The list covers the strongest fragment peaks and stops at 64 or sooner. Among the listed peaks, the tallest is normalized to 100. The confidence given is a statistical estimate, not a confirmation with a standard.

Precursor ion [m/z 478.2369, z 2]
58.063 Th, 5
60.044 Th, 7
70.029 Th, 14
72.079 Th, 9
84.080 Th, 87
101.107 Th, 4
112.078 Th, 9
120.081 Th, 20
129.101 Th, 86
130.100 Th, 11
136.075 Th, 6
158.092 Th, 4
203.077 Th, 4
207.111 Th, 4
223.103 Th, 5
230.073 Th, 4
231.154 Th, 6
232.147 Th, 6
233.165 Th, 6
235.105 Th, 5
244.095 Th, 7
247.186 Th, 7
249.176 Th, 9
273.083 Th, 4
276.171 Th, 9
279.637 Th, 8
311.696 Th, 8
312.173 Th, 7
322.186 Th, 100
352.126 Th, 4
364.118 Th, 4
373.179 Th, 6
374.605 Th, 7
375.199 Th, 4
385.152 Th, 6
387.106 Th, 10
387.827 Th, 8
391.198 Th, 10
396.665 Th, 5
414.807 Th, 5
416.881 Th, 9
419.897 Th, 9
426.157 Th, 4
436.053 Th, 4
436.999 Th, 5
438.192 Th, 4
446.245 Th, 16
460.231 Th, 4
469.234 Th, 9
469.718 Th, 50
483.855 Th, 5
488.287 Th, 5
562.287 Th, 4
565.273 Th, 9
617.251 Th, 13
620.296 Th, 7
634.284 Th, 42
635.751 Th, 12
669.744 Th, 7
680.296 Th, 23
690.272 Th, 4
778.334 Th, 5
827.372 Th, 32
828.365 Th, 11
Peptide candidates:
1) KFDQDFR - 95%
Mods: none; Chemical formula: C43H62N12O13; Explained intensity: 50%; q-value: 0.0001; Residues whose order the peaks leave open: Q4-D5, F6-R7
Ions assigned: immonium K-17 = 84.080; a1 = 101.107; immonium F = 120.081; y1-17 = 158.092; b2 = 276.171; y2 = 322.186; b3 = 391.198; parent-18^2+ = 469.234; parent-17^2+ = 469.718; y4 = 565.273; b5-17 = 617.251; b5 = 634.284; y5 = 680.296; y6 = 827.372

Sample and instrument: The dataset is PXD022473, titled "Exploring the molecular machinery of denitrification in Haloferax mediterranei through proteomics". Species: Haloferax mediterranei ATCC 33500. Digestion: trypsin. Fragmentation = CID.